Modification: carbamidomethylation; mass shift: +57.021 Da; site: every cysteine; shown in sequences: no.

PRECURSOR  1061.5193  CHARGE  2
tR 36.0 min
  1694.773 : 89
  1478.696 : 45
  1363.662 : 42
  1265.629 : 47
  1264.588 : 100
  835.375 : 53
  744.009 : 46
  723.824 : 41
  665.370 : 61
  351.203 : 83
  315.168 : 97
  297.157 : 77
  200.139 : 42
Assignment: VTNLSEDVNENELSNLFGK (strong, 90%)
Matched intensity: 60%
Bond coverage: 6 of 18
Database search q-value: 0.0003
Precursor neutral mass: 2121.024 Da
Order not fixed by the main ion series: V1-N3, S5-E6, V8-L13, S14-L16, F17-K19
Fragment ions: 297.157 b3-H2O; 315.168 b3; 351.203 y3; 665.370 y6; 1363.662 y12; 1478.696 y13; 1694.773 y15

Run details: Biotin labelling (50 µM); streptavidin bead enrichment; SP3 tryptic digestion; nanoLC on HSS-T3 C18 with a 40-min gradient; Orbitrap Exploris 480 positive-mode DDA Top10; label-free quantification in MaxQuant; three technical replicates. Sample details: organism: Plasmodium falciparum; strain: NF54; extract: streptavidin pull-down of biotinylated proteins; method: nanoLC-MS/MS Orbitrap Exploris 480 DDA positive mode. For digestion, trypsin was used. Fragmentation: HCD.